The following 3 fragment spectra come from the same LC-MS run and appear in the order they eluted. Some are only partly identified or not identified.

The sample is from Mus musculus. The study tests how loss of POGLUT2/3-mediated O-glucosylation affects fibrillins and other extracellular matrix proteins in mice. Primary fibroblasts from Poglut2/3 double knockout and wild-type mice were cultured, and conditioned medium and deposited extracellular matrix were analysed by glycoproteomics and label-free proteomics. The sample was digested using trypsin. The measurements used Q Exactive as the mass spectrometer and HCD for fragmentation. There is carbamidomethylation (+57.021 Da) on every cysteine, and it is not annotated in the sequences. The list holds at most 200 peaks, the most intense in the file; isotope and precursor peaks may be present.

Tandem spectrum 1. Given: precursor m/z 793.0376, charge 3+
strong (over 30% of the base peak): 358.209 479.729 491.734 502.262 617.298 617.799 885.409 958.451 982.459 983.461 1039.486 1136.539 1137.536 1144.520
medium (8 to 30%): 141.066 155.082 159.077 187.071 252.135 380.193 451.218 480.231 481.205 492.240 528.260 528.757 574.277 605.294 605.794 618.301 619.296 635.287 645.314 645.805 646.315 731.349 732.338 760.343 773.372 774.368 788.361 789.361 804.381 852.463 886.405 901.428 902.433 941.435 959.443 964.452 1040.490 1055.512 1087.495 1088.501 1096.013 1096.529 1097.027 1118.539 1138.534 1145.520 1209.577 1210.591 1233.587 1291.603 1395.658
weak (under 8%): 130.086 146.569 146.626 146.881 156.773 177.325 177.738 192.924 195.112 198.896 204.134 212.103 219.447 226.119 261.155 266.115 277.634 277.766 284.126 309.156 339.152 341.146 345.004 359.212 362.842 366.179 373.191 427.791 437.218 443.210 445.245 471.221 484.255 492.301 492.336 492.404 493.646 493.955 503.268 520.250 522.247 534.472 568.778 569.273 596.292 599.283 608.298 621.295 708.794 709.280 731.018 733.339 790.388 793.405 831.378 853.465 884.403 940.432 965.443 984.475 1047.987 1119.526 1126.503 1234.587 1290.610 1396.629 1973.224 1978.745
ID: GEPGPQGHAGAQGPPGPPGNN[Deamidated]GSPGGK
Match confidence: medium, 65%
Alternatives: GEPGPQGHAGAQGPPGPPGN[Deamidated]NGSPGGK (very low, 30%)
The fragments leave the site open.
Taxon: Mus musculus
Neutral mass: 2376.091 Da
Peaks accounted for, assuming the first: 130.086 = y1-NH3+ | 155.082 = int(PG) | 159.077 = a2+ | 187.071 = b2+ | 195.112 = int(PP) | 204.134 = y2+ | 212.103 = int(PGG) | 226.119 = int(PQ) | 252.135 = int(PGP) | 261.155 = y3+ | 266.115 = b3-H2O+ | 284.126 = b3+ | 309.156 = int(GPPG) | 341.146 = b4+ | 358.209 = y4+ | 359.212 = y4+ M+1 | 366.179 = int(PPGN) | 380.193 = int(PGPQ) | 437.218 = int(PGPQG) | 443.210 = y10++ | 445.245 = y5+ | 471.221 = b11-H2O++ | 481.205 = int(PPGNN[Deamidated]) | 484.255 = y6-H2O+ | 491.734 = y11++ | 492.240 = y11++ M+1 | 502.262 = y6+ | 503.268 = y6+ M+1 | 520.250 = y12++ | 568.778 = y13++ | 574.277 = int(PGPQGH) | 599.283 = y7-H2O+ | 608.298 = y14-H2O++ | 617.298 = y7+ | 618.301 = y7+ M+1 | 621.295 = b14++ | 645.805 = y15++ | 731.018 = y25+++ | 731.349 = y8+ | 760.343 = b8+ | 788.361 = y9+ | 789.361 = y9+ M+1 | 831.378 = b9+ | 885.409 = y10+ | 886.405 = y10+ M+1 | 941.435 = b11-H2O+ | 964.452 = y11-H2O+ | 965.443 = y11-NH3+ | 982.459 = y11+ | 983.461 = y11+ M+1 | 1039.486 = y12+ | 1040.490 = y12+ M+1 | 1087.495 = b12+ | 1088.501 = b12+ M+1 | 1096.013 = y25++ | 1118.539 = y13-H2O+ | 1119.526 = y13-NH3+ | 1126.503 = b13-H2O+ | 1136.539 = y13+ | 1137.536 = y13+ M+1 | 1138.534 = y13+ M+2 | 1144.520 = b13+ | 1145.520 = b13+ M+1 | 1233.587 = y14+ | 1234.587 = y14+ M+1 | 1290.610 = y15+ | 1291.603 = y15+ M+1 | 1395.658 = b16+

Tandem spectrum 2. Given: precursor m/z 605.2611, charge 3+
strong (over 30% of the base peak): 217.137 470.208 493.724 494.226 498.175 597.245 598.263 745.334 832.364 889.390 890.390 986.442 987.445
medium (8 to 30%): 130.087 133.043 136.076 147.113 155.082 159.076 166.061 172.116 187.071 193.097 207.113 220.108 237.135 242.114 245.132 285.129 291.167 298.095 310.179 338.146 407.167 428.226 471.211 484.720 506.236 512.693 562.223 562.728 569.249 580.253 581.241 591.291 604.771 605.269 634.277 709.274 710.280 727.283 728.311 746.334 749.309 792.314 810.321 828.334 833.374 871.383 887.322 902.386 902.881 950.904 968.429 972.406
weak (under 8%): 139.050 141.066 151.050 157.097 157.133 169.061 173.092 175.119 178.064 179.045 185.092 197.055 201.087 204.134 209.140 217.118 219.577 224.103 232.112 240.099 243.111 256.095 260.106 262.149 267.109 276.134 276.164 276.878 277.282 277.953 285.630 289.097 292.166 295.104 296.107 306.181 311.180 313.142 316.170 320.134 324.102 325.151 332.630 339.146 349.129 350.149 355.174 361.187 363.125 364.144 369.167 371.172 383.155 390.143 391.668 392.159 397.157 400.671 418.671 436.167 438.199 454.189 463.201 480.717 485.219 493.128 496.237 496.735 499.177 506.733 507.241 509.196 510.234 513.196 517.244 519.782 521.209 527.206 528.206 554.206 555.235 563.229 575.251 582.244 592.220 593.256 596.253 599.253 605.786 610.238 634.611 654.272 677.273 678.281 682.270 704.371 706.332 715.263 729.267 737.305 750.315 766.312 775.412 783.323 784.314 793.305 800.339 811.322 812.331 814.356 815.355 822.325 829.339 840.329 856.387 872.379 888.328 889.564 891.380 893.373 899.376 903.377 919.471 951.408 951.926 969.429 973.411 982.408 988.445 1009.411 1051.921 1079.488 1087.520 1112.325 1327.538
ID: not identified
Neutral mass: 1812.761 Da

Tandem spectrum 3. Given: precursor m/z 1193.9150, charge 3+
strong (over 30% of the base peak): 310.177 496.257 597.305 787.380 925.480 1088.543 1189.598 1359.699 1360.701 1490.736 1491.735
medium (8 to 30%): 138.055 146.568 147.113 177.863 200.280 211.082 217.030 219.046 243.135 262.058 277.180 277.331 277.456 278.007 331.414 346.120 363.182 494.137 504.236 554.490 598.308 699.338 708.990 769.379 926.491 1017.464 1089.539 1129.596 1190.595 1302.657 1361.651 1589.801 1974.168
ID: IESSSPSVTEGQTLDLNCAVMGLTYTQVTWYK via the M+1 peak
Match confidence: fairly high, 85%
Elemental formula: C156H244N38O54S2
Taxon: Mus musculus
Neutral mass: 3578.723 Da (M+1 peak)
Order not shown by the fragments: I1-E2, P6-V8, T9-E10, G11-A19, G22-L23, T26-V28
Peaks accounted for: 147.113 = y1+ | 243.135 = b2+ | 310.177 = y2+ | 346.120 = int(NCA) | 496.257 = y3+ | 504.236 = b5+ | 597.305 = y4+ | 598.308 = y4+ M+1 | 769.379 = b8-H2O+ | 787.380 = b8+ | 925.480 = y7+ | 926.491 = y7+ M+1 | 1017.464 = b10+ | 1088.543 = y8+ | 1089.539 = y8+ M+1 | 1189.598 = y9+ | 1190.595 = y9+ M+1 | 1359.699 = y11+ | 1360.701 = y11+ M+1 | 1490.736 = y12+ | 1491.735 = y12+ M+1 | 1589.801 = y13+